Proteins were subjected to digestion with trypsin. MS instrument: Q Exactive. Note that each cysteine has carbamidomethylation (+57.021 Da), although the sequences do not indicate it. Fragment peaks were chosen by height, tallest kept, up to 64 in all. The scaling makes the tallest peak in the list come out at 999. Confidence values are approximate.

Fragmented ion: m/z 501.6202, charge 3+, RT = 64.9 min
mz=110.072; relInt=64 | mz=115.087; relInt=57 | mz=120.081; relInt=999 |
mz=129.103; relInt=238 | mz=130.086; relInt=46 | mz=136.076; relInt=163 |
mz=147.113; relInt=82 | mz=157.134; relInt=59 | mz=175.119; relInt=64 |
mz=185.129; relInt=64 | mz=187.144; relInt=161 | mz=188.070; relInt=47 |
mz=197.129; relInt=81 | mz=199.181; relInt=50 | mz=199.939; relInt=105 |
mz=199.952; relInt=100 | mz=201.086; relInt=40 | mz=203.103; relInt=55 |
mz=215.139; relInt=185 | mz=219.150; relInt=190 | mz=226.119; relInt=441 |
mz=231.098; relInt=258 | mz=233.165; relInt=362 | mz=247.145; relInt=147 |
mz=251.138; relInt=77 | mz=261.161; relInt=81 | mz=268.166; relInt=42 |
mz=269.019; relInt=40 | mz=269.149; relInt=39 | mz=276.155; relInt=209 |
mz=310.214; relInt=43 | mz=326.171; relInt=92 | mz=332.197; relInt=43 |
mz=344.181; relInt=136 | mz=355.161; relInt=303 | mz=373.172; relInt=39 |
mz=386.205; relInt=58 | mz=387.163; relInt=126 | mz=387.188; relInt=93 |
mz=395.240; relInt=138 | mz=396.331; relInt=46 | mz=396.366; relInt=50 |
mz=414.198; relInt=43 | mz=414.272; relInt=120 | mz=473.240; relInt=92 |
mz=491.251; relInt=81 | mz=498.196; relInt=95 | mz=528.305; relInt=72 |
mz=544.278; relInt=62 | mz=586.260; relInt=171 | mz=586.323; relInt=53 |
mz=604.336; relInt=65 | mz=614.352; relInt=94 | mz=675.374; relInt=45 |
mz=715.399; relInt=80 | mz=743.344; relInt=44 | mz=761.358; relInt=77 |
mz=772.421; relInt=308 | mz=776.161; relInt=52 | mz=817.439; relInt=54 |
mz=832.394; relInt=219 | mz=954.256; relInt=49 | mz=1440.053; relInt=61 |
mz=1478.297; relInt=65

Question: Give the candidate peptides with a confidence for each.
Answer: FLTELALTIPQEK
Confidence in the match: 99%

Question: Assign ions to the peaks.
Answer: 120.081 [imm. F], 129.103 [y1-H2O], 130.086 [y1-NH3], 147.113 [y1], 233.165 [a2], 251.138 [y4++], 261.161 [b2], 276.155 [y2], 326.171 [internal LTE-H2O], 344.181 [internal LTE], 355.161 [internal PQE], 386.205 [y3-H2O], 387.188 [y3-NH3], 473.240 [b4-H2O], 491.251 [b4], 586.323 [b5-H2O], 604.336 [b5], 614.352 [y5], 675.374 [b6], 715.399 [y6]

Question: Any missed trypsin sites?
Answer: None present.

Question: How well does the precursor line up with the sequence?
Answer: The mass error is -0.3 ppm, as the calculated m/z is 501.6203.